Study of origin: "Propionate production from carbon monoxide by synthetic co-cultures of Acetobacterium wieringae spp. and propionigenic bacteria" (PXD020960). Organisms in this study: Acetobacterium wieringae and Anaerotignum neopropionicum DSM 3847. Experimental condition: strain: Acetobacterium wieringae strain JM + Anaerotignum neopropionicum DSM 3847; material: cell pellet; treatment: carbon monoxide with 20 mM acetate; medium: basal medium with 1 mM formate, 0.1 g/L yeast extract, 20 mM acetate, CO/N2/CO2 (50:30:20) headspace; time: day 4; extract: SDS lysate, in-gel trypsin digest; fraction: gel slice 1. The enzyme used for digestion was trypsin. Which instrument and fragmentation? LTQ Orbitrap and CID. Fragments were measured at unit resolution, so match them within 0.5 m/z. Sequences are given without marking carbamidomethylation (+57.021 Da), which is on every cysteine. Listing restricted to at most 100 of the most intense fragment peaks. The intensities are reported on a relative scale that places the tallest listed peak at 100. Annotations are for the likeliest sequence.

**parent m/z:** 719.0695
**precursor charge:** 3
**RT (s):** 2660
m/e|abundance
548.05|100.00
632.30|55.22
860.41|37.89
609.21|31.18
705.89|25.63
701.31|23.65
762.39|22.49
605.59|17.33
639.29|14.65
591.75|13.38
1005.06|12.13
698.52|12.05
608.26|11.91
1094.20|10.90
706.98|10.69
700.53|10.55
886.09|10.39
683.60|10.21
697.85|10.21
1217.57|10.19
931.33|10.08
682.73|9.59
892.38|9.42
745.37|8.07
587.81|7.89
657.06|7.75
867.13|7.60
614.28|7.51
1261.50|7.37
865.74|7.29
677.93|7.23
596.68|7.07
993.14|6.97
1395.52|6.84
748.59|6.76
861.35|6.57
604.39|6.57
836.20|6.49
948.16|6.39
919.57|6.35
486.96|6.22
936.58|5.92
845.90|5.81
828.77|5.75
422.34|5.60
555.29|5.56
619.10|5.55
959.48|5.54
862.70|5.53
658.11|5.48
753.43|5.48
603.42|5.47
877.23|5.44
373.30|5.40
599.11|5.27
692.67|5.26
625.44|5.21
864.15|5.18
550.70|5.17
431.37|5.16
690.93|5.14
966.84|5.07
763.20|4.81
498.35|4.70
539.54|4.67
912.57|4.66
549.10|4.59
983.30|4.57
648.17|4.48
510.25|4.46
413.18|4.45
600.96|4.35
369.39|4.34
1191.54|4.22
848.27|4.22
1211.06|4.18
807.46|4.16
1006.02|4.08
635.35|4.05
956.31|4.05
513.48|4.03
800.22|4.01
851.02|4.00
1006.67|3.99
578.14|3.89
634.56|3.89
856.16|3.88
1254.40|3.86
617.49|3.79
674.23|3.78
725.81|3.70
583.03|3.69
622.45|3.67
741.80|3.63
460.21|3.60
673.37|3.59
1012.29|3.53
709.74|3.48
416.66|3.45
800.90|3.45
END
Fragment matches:
632.30 y5
745.37 y6 +L
860.41 y7 +D
800.90 y13^2
886.09 y15^2 +GL
555.29 b6
683.60 b7 +K
548.05 b10^2 +PWE
591.75 b11^2 +S
705.89 b13^2 +LD
931.33 b17^2
1005.06 b18^2 +M(+15.99)
639.29 b12-H2O^2
762.39 b14^2 or b8-H2O
861.35 y7+i
Plausible peptides:
  GIITGLKPWESLDLPLQM(+15.99)K (firm)
PTMs: oxidation on M18
Molecular formula: C99H163N23O28S
Precursor mass error: +5.0 ppm
Share of listed intensity explained: 38%
Backbone bonds with an ion: 10 of 18
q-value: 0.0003
Protein: V-type ATP synthase subunit I (CLNEO_23330, A0A136WDI5)
Location: 141-159
Precursor neutral mass: 2154.187 Da
Order not shown by the fragments: G1-T4, G5-L6, P8-E10, P15-Q17